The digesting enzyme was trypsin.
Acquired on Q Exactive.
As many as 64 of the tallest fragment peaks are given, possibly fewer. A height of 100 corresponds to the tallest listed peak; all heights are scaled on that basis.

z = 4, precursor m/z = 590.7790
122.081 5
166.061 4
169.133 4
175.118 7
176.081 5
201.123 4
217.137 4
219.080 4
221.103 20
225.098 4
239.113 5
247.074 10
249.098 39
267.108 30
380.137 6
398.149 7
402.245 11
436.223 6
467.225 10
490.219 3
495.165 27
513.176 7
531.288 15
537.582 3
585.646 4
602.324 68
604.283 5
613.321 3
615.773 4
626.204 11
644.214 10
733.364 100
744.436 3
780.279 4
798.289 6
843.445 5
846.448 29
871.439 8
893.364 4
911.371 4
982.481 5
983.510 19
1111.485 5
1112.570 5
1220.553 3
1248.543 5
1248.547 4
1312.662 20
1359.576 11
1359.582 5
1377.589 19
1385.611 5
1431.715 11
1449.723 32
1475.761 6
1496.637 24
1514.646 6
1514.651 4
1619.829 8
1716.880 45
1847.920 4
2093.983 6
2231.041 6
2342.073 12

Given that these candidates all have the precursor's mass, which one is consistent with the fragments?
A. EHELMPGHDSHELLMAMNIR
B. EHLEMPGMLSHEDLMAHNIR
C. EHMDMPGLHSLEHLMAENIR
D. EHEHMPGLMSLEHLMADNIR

C - EHMDMPGLHSLEHLMAENIR. Matched b and y ions per candidate: 5 for A, 5 for B, 24 for C and 5 for D.

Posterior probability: 0.99
Fragment annotation:
175.118 → y1
402.245 → y3
531.288 → y4
602.324 → y5
733.364 → y6
846.448 → y7
983.510 → y8
613.321 → y10^2
1312.662 → y11
1449.723 → y12
1619.829 → y14
1716.880 → y15
1847.920 → y16
2093.983 → y18
2231.041 → y19
267.108 → b2
398.149 → b3
513.176 → b4
644.214 → b5
798.289 → b7
911.371 → b8
1248.547 → b11
1377.589 → b12
1514.651 → b13
1431.715 → y12-18
249.098 → b2-18
380.137 → b3-18
495.165 → b4-18
626.204 → b5-18
780.279 → b7-18
893.364 → b8-18
615.773 → b11-18^2
1359.582 → b12-18
1496.637 → b13-18
239.113 → a2
1220.553 → a11
201.123 → internal SL
219.080 → internal MD-28
225.098 → internal HS
247.074 → internal MD
467.225 → internal HSLE